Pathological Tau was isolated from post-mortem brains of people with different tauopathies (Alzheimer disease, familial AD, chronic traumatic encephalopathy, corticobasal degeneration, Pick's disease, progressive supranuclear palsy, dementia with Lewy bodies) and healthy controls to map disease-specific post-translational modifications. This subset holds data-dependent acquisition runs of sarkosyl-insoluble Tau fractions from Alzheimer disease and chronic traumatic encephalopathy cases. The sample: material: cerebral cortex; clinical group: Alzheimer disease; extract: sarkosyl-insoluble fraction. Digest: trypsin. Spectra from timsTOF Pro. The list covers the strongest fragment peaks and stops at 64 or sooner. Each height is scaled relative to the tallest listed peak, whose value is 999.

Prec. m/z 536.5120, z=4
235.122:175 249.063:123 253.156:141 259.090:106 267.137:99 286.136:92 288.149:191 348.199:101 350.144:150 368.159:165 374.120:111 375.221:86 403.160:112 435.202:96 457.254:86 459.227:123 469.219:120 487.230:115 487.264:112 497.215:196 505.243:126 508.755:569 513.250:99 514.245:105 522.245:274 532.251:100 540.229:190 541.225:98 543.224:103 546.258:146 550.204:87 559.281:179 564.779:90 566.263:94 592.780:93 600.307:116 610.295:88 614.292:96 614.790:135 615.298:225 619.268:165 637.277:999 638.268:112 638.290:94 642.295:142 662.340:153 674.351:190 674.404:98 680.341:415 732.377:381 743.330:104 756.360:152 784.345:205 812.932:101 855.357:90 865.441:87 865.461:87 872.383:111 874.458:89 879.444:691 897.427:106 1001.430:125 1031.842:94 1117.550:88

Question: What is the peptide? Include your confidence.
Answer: PHLC[Propionamide]DFLETHFLDEEVK
Probability correct: 0.99
Not ruled out: none found

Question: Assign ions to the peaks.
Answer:
b2: 235.122
int(EE): 259.090
b3: 348.199
int(DEE): 374.120
y3: 375.221
y8^2+: 508.755
b4: 522.245
prec-17^4+: 532.251
y9^2+: 559.281
y10-18^2+: 614.790
b5-18: 619.268
b5: 637.277
y11^2+: 680.341
y6: 732.377
b6: 784.345
y7: 879.444
b7: 897.427
y9: 1117.550

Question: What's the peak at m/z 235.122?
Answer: Ion b2 is the peak at m/z 235.122: the first 2 residues (PH), charge 1+.

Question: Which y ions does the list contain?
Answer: y3, y6, y7, y8, y9 and y11.

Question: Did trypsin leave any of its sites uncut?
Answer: No site was missed.

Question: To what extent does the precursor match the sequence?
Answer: m/z calculated: 536.5096. Resulting error: +4.5 ppm.